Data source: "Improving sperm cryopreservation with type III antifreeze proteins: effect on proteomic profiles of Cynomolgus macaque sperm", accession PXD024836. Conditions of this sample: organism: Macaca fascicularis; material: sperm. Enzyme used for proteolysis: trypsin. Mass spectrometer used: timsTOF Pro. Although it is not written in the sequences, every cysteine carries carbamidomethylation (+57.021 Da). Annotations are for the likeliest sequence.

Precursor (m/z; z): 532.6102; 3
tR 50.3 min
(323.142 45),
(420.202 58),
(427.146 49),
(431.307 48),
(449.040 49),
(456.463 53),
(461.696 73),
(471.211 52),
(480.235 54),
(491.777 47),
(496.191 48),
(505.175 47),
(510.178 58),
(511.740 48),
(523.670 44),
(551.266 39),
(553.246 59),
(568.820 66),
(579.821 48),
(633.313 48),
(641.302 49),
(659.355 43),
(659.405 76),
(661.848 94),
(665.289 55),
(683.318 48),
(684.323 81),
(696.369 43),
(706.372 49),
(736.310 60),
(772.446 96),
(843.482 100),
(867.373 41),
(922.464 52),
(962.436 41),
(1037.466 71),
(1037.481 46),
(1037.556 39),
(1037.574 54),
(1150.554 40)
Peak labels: 843.482 is y8, 772.446 is y7, 568.820 is y11^2+, 1037.574 is y10, 696.369 is y13-H2O^2+
Suggested sequence: WSWVGHANDIGLLK, fair